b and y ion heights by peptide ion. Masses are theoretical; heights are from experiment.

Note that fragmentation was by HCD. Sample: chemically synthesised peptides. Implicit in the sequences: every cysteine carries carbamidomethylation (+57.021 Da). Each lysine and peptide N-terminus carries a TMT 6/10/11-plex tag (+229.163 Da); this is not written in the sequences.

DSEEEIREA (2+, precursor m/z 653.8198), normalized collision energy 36
  219.098:30 [y2]
  345.197:340 [b1]
  375.199:80 [y3]
  432.229:80 [b2]
  488.283:939 [y4]
  544.775:420 [b7(2+)]
  561.272:310 [b3]
  609.296:170 [b8(2+)]
  617.325:180 [y5]
  690.314:509 [b4]
  746.368:160 [y6]
  819.357:999 [b5]
  875.411:40 [y7]
  932.441:170 [b6]
  962.443:370 [y8]

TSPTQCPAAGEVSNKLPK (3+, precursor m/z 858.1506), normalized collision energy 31
  331.218:250 [b1]
  418.250:500 [b2]
  473.328:999 [y2]
  622.411:250 [y7(2+)]
  744.409:250 [b5]
  835.006:500 [y12(2+)]
  904.440:500 [b6]
  915.021:250 [y13(2+)]
  994.020:500 [b15(2+)]
  1050.562:749 [b16(2+)]
  1078.101:500 [y16(2+)]

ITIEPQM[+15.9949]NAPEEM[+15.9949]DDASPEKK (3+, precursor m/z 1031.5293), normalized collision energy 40
  343.254:350 [b1]
  367.270:80 [y2(2+)]
  376.276:170 [y1]
  444.302:500 [b2]
  480.318:190 [y4(2+)]
  523.834:70 [y5(2+)]
  557.386:350 [b3]
  559.353:190 [y6(2+)]
  616.866:90 [y7(2+)]
  674.380:20 [y8(2+)]
  686.429:999 [b4]
  733.534:110 [y2]
  783.481:50 [b5]
  862.576:20 [y3]
  911.540:140 [b6]
  925.466:10 [y12(2+)]
  959.629:280 [y4]
  1046.661:90 [y5]
  1058.575:20 [b7]
  1117.698:90 [y6]
  1172.618:20 [b8]
  1232.725:40 [y7]
  1243.655:10 [b9]
  1347.752:20 [y8]

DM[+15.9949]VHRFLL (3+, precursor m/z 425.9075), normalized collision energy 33
  132.102:539 [y1]
  245.186:100 [y2]
  343.211:519 [y5(2+)]
  345.197:999 [b1]
  364.684:80 [b4(2+)]
  392.745:50 [y6(2+)]
  442.734:859 [b5(2+)]
  492.233:490 [b2]
  516.268:460 [b6(2+)]
  548.355:739 [y4]
  572.810:240 [b7(2+)]
  591.301:130 [b3]
  685.414:879 [y5]
  728.360:30 [b4]
  784.483:50 [y6]

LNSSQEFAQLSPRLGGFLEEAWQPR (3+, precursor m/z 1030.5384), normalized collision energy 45
  175.119:380 [y1]
  272.172:529 [y2]
  343.254:460 [b1]
  400.230:140 [y3]
  457.297:320 [b2]
  544.329:330 [b3]
  586.310:100 [y4]
  631.361:290 [b4]
  657.347:400 [y5]
  759.420:420 [b5]
  786.389:250 [y6]
  828.436:100 [y14(2+)]
  844.452:60 [b13(2+)]
  888.462:999 [b6]
  915.432:140 [y7]
  929.505:60 [b15(2+)]
  1028.516:110 [y8]
  1031.550:60 [b17(2+)]
  1035.531:320 [b7]
  1106.568:280 [b8]
  1152.613:110 [b19(2+)]
  1175.584:70 [y9]
  1217.134:70 [b20(2+)]
  1232.606:80 [y10]
  1234.627:180 [b9]
  1289.627:200 [y11]
  1402.711:200 [y12]
  1434.743:50 [b11]

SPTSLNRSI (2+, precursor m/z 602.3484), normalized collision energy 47
  132.102:100 [y1]
  219.134:127 [y2]
  317.202:908 [b1]
  375.235:109 [y3]
  414.255:27 [b2]
  489.278:109 [y4]
  493.285:73 [b7(2+)]
  515.303:281 [b3]
  536.801:64 [b8(2+)]
  602.335:999 [b4]
  689.394:118 [y6]
  715.419:191 [b5]
  790.442:100 [y7]
  829.462:136 [b6]
  887.495:291 [y8]

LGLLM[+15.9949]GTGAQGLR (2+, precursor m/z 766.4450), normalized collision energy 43
  175.119:889 [y1]
  288.203:100 [y2]
  343.254:599 [b1]
  345.224:120 [y3]
  400.276:999 [b2]
  473.283:70 [y4]
  513.360:749 [b3]
  544.320:50 [y5]
  601.342:380 [y6]
  626.444:450 [b4]
  702.389:40 [y7]
  759.411:340 [y8]

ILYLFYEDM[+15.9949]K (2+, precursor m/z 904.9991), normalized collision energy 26
  343.254:919 [b1]
  376.276:170 [y1]
  456.338:789 [b2]
  523.311:999 [y2]
  595.802:30 [y7(2+)]
  619.402:719 [b3]
  638.338:230 [y3]
  732.486:779 [b4]
  767.381:260 [y4]
  879.554:579 [b5]
  930.444:430 [y5]
  1042.617:240 [b6]
  1077.512:599 [y6]
  1171.660:240 [b7]
  1190.596:390 [y7]
  1286.687:919 [b8]
  1353.660:430 [y8]
  1433.722:70 [b9]
  1466.744:500 [y9]

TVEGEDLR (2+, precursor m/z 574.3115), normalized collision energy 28
  175.119:50 [y1]
  288.203:999 [y2]
  331.218:30 [b1]
  403.230:30 [y3]
  430.286:20 [b2]
  559.329:50 [b3]
  589.294:40 [y5]
  745.393:30 [b5]
  817.405:20 [y7]
  860.420:649 [b6]
  973.504:20 [b7]

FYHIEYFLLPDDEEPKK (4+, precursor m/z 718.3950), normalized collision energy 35
  339.184:250 [b3(2+)]
  376.276:60 [y1]
  377.239:30 [b1]
  395.726:120 [b4(2+)]
  415.797:170 [y3(2+)]
  460.247:609 [b5(2+)]
  472.598:60 [y8(3+)]
  480.318:70 [y4(2+)]
  540.302:140 [b2]
  541.779:559 [b6(2+)]
  544.839:190 [y5(2+)]
  602.353:220 [y6(2+)]
  615.313:230 [b7(2+)]
  651.364:10 [y12(3+)]
  659.866:100 [y7(2+)]
  671.855:40 [b8(2+)]
  677.361:280 [b3]
  708.393:999 [y8(2+)]
  764.935:210 [y9(2+)]
  790.445:60 [b4]
  821.477:90 [y10(2+)]
  830.586:80 [y3]
  895.011:50 [y11(2+)]
  919.488:80 [b5]
  959.629:10 [y4]
  976.543:30 [y12(2+)]
  1082.551:40 [b6]
  1088.672:10 [y5]
  1203.698:10 [y6]
  1229.619:40 [b7]
  1342.703:30 [b8]
  1415.778:70 [y8]